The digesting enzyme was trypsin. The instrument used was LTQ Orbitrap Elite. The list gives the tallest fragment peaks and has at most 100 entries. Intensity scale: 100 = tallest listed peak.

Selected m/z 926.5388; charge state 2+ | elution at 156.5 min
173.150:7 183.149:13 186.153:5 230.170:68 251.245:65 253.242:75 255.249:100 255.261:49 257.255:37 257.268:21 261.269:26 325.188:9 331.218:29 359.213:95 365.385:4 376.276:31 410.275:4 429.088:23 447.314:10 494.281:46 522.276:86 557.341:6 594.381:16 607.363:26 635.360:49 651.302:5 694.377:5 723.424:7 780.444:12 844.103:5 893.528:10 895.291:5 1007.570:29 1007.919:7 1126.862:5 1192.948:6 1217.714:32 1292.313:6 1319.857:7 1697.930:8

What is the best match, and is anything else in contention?
#1 (+229.16)-EYLPIGGLGEFAK(+229.16), 99%

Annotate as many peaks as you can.
376.28 [y1 +K(+229.16)], 447.31 [y2 +A], 594.38 [y3 +F], 723.42 [y4 +E], 780.44 [y5 +G], 893.53 [y6 +L], 1007.57 [y8 +GG], 1217.71 [y10 +PI], 359.21 [b1 +(+229.16)-E], 522.28 [b2 +Y], 635.36 [b3 +L], 331.22 [a1], 494.28 [a2], 607.36 [a3], 325.19 [internal-PIGG], 230.17 [cleaved tag]

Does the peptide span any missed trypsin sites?
No site was missed.